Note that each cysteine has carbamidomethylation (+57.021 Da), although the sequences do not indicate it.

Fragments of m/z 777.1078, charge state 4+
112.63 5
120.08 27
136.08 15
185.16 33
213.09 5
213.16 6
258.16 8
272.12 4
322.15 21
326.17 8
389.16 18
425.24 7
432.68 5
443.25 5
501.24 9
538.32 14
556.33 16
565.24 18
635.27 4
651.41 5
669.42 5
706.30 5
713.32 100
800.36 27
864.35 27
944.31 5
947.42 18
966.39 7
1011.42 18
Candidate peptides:
* VIETLLMDTPSSYEAAMELFSPDQDM(+15.99)R [high]
Modifications: oxidation on M26
Mass error: -0.2 ppm
Explained intensity: 93%
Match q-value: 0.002
Protein match: Uteroglobin (SCGB1A1, P11684)
Neutral mass: 3104.402 Da
Peak labels: 713.32: y6-CH4SO, 185.16: a2, 120.08: F immonium, 864.35: y7, 800.36: y7-CH4SO, 322.15: y2, 389.16: y6 2+, 1011.42: y8, 565.24: y4, 947.42: y8-CH4SO, 556.33: b5, 136.08: Y immonium, 538.32: b5-H2O, 501.24: y4-CH4SO, 258.16: y2-CH4SO, 425.24: b4-H2O, 213.16: b2, 669.42: b6, 432.68: y7 2+, 443.25: b4, 213.09: int. PD, 651.41: b6-H2O, 635.27: int. PSSYEA, 272.12: int. PSS

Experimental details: Origin (species): Homo sapiens. Sputum solubilised with DTT in PBS, centrifuged; RapiGest, iodoacetamide alkylation, trypsin digestion, Evotip C18 desalting; label-free nano-LC-MS/MS on Q Exactive HF, 35 min gradient, data-dependent top-16 HCD, positive mode. The proteins had been digested by trypsin. Acquisition was done on Q Exactive HF.